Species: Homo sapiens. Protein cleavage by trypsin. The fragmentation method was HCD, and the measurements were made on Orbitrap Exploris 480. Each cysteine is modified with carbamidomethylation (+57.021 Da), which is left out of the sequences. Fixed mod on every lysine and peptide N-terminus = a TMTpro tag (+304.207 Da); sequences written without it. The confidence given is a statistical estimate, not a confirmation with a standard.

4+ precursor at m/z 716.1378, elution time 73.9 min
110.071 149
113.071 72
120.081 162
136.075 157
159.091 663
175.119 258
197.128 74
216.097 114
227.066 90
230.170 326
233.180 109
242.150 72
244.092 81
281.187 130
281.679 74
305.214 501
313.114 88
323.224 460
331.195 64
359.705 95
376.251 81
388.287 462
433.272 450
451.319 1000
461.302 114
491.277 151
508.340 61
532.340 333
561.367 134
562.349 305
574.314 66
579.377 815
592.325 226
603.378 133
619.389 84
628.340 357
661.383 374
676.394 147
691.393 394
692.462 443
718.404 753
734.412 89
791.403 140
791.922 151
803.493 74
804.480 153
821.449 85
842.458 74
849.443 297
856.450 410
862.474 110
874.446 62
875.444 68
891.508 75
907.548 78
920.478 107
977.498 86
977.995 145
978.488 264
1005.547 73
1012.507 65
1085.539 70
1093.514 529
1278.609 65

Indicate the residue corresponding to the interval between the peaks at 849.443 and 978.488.
For a gap of 129.045, the match is glutamate (E), with residue mass 129.043.

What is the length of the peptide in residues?
A total of 16 residues.

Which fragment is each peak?
y1 +K (451.319), y2 +Q (579.377), y3 +L (692.462), y5 +SQ (907.548), b1 +Q (433.272), b2 +V (532.340), b3 +E (661.383), b4 +G (718.404), b5 +M (849.443), b6 +E (978.488), b7 +D (1093.514), b9(2+) +WK (856.450), b10(2+) +Q (920.478), b11(2+) +D (977.995), b13(2+) +SQ (1085.539), y2-H2O (561.367), y2-NH3 (562.349), y2-NH3(2+) (281.679), y4-NH3 (803.493), y6-NH3 (1005.547), b12-H2O(2+) (1012.507), a5 (821.449), SQ internal (216.097), QL internal (242.150), QD internal (244.092), WK internal (619.389), KQD internal (676.394), DWK internal (734.412), DWKQ internal (862.474), imm. W (159.091), whole tag (305.214)

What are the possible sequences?
QVEGMEDWKQDSQLQK
Estimated confidence: firm, 99%

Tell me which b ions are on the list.
b1, b2, b3, b4, b5, b6, b7, b9, b10, b11 and b13.

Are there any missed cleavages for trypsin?
1 found, after K9.

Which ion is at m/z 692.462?
Peak m/z 692.462 -> y3: the last 3 residues (LQK), charge 1+.

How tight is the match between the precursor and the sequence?
That is an error of +0.4 ppm, since the calculated m/z is 716.1375.